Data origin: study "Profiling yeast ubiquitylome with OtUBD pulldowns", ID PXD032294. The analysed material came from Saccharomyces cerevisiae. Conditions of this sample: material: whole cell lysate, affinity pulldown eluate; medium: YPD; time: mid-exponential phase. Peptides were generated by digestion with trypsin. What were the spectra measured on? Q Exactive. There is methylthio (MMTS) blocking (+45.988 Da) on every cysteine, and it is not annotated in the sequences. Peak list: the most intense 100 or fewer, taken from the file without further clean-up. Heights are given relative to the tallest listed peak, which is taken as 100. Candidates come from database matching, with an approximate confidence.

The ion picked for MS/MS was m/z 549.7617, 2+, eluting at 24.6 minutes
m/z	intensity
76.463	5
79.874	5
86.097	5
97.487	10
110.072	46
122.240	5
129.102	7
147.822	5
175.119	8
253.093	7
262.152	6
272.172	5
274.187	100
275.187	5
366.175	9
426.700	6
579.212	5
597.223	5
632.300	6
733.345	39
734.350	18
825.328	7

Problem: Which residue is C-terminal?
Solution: R, arginine.

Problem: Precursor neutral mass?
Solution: 1097.509 Da, obtained as 2 × (m/z − 1.00728).

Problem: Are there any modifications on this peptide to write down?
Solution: No, none.

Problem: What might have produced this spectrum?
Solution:
1) LDHTENDVR | confident

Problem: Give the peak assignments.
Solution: 175.119 y1+ | 274.187 y2+ | 632.300 y5+ | 733.345 y6+ | 366.175 b3+ | 825.328 b7+ | 426.700 y7-H2O++ | 253.093 internal-DH | 86.097 Imm-L/I | 110.072 Imm-H | 734.350 y6+ M+1

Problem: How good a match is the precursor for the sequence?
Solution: The error is -1.2 ppm, given a calculated m/z of 549.7624.